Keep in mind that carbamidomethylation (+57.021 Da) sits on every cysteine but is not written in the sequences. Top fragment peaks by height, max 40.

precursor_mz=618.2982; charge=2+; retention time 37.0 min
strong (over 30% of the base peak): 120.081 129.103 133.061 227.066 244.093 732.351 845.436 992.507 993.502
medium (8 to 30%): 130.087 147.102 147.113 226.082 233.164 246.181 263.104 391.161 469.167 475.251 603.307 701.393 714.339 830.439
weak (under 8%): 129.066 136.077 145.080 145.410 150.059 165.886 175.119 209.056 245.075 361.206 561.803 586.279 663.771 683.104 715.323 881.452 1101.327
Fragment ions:
244.093: b2
129.103: y1-H2O
993.502: y8 isotope
992.507: y8
120.081: imm(F)
845.436: y7
732.351: y6
227.066: b2-NH3
246.181: y2
391.161: b3
475.251: y4
147.113: y1
226.082: b2-H2O
714.339: y6-H2O
603.307: y5
130.087: y1-NH3
361.206: y3
715.323: y6-NH3
586.279: y5-NH3
Match: DQFLEQNDVK
Posterior probability: 0.99
Also possible: none found
Modified residues: none
Backbone bonds with an ion: 8 of 9
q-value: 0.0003
Protein: Dihydrolipoyllysine-residue succinyltransferase component of 2-oxoglutarate dehydrogenase complex (odhB, A0AAP3YAN4)
Protein positions: 231-240
Organism: Bacillus amyloliquefaciens
Stretches of unproven order: D1-Q2

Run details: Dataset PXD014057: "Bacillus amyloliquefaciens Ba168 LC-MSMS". Sampled organism(s): Bacillus amyloliquefaciens. Shotgun proteomic profiling of the secreted proteins of the biocontrol strain Bacillus amyloliquefaciens Ba168 to identify antimicrobial proteins active against apple blue mold (Penicillium expansum). A single culture supernatant protein sample was analysed; no comparative groups. Sample details: strain: Ba168 (CGMCC 6462); material: culture supernatant proteins; medium: inorganic nitrogen medium (glucose, ammonium sulfate); time: 72 h; extract: ammonium sulfate precipitate, tryptic digest. Peptides were produced with trypsin as the protease. The peptides were measured on Q Exactive.